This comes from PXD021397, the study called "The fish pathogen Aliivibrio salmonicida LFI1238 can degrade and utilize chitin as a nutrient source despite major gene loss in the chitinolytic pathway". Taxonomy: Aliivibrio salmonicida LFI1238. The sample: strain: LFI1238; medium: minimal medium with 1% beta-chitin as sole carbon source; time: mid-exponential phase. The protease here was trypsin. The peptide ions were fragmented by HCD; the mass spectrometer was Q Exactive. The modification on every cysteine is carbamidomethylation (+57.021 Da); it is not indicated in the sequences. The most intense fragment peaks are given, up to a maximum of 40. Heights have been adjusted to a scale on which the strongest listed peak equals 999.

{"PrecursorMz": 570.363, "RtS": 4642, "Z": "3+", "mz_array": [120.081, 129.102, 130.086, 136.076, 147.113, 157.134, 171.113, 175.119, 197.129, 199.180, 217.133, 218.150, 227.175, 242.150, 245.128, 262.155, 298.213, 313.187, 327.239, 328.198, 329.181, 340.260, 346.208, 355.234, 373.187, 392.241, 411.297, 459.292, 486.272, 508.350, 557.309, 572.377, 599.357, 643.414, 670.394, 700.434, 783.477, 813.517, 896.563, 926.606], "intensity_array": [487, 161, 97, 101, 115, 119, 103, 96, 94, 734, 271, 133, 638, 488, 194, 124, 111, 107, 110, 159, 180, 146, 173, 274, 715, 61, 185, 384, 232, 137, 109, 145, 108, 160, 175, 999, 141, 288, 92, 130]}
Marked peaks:
- 147.113: y1
- 218.150: y2
- 346.208: y3
- 459.292: y4
- 572.377: y5
- 643.414: y6
- 700.434: y7
- 813.517: y8
- 926.606: y9
- 227.175: b2
- 340.260: b3
- 411.297: b4
- 508.350: b5
- 783.477: b7
- 896.563: b8
- 129.102: y1-H2O
- 130.086: y1-NH3
- 328.198: y3-H2O
- 329.181: y3-NH3
- 199.180: a2
- 171.113: internal IG
- 217.133: internal PF-CO
- 242.150: internal QI
- 245.128: internal PF
- 298.213: internal LIA
- 313.187: internal LQA
- 355.234: internal QII
- 373.187: internal PFQ
- 486.272: internal PFQI
- 599.357: internal PFQII
- 120.081: immonium F
Proposed sequence: LLIAPFQIIGAILQAK
Posterior probability: 99%
PTMs: none | Molecular formula: C83H141N19O19 | Matched intensity: 89% | Bonds covered: 13 of 15 | Protein match: UDP-N-acetylglucosamine--N-acetylmuramyl-(pentapeptide) pyrophosphoryl-undecaprenol N-acetylglucosamine transferase (murG, B6ELH5) | Protein positions: 73-88 | Residues whose order the peaks leave open: F6-Q7